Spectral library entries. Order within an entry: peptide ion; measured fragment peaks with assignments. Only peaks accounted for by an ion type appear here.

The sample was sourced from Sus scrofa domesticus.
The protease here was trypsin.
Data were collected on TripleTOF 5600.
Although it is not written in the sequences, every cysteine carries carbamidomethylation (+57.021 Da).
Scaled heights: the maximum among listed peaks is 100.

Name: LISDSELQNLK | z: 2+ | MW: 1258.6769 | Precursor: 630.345
199.1802 | 29 <a2> / 227.1758 | 7 <b2>
260.2003 | 3 <y2> / 374.2417 | 4 <y3>
485.2679 | 3 <y4-NH3> / 615.3894 | 3 <y5>
831.4578 | 11 <y7> / 946.4861 | 12 <y8>
1033.5081 | 100 <y9> / 1129.5889 | 11 <y10-NH3>
1146.6047 | 6 <y10>
Estimated confidence: firm

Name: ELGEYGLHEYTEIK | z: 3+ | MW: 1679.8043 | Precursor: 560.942
215.1375 | 18 <a2> / 260.2001 | 18 <y2>
308.1729 | 7 <internal-GLH> / 460.2336 | 11 <y7²⁺>
545.2861 | 36 <y9²⁺> / 635.3453 | 22 <y5-H2O>
653.3473 | 19 <y5> / 682.3351 | 11 <y11-H2O²⁺>
710.8409 | 11 <y12-H2O²⁺> / 764.3802 | 15 <y6-H2O>
782.3925 | 26 <y6> / 919.4617 | 18 <y7>
1252.6156 | 100 <y10> / 1292.5732 | 15 <b11>
1438.6851 | 79 <y12>
Estimated confidence: firm